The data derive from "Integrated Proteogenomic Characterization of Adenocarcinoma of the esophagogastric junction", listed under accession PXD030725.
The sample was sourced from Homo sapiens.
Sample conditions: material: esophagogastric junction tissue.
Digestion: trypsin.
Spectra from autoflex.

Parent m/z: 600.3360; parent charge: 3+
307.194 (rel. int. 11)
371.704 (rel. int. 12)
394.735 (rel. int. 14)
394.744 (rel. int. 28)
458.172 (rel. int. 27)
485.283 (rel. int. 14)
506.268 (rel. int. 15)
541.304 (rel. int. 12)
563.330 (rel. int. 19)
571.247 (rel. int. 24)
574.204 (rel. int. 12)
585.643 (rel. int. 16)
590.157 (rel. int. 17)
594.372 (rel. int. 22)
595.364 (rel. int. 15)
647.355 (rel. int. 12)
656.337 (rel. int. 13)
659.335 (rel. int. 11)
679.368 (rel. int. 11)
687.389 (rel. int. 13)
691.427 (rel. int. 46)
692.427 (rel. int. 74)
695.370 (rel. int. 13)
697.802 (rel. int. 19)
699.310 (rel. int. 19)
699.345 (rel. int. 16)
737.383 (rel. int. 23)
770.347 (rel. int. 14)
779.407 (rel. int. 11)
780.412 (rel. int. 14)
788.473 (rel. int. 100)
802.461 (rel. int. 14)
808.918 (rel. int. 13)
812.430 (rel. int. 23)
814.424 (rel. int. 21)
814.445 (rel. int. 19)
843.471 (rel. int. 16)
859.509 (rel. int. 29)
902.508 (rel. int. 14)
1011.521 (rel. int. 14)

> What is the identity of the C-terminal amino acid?
K, lysine.

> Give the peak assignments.
mz,ion
594.372,y_5
691.427,y_6 +P
788.473,y_7 +P
394.744,y_7^2
859.509,y_8 +A
695.370,y_12^2
779.407,y_14^2 +PA
699.345,b_6
812.430,b_7 +I
1011.521,b_9 +QA
506.268,b_9^2
458.172,internal-PAC(cam)E
699.310,internal-PAC(cam)EIQ

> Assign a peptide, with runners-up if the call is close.
KLPAC(cam)EIQAPPPRPPK
Posterior probability: 0.99
Competing matches: none

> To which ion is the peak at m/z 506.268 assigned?
The ion b_9^2 accounts for m/z 506.268: the first 9 residues (KLPACEIQA), charge 2+.

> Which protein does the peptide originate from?
Protein THEMIS2 (THEMIS2, Q5TEJ8), residues 541 to 556.

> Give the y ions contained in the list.
y5, y6, y7, y8, y12 and y14.

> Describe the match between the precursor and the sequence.
Theory gives m/z 600.3381; the error is then -3.4 ppm.